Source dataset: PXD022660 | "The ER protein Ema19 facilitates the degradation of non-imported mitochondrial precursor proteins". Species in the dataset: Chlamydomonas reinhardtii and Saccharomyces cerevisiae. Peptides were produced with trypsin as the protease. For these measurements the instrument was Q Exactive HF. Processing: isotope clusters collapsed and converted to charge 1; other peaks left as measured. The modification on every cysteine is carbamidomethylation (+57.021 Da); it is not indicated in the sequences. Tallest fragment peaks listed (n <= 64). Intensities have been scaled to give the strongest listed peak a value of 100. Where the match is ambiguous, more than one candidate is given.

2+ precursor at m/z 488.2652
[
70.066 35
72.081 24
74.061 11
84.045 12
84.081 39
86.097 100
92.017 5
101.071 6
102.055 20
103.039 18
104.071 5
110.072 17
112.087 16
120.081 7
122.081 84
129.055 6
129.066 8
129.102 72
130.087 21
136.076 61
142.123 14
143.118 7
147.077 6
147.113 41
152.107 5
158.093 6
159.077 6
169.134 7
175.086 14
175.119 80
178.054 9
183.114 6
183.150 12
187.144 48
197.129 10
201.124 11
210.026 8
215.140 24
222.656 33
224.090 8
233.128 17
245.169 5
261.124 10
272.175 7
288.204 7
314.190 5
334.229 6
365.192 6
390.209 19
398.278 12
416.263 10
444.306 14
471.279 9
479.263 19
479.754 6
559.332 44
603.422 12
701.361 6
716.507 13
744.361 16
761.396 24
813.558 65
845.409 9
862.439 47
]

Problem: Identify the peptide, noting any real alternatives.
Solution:
1. LTSDDIRR (prob. 0.99)

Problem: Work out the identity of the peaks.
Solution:
* 86.097 = imm(L/I)
* 175.119 = y1+
* 187.144 = a2+
* 862.439 = y7+
* 559.332 = y4+
* 215.140 = b2+
* 761.396 = y6+
* 479.263 = parent-H2O++
* 112.087 = imm(R-NH3)
* 744.361 = y6-NH3+
* 444.306 = y3+
* 74.061 = imm(T)
* 197.129 = b2-H2O+
* 845.409 = y7-NH3+
* 479.754 = parent-NH3++
* 158.093 = y1-NH3+

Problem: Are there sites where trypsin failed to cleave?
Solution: After R7; 1 in total.

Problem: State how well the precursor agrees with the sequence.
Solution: A theoretical m/z of 488.2645 puts the error at +1.4 ppm.

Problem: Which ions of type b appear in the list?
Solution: b2.

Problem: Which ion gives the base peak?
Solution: m/z 86.097 is imm(L/I): the immonium ion of leucine or isoleucine.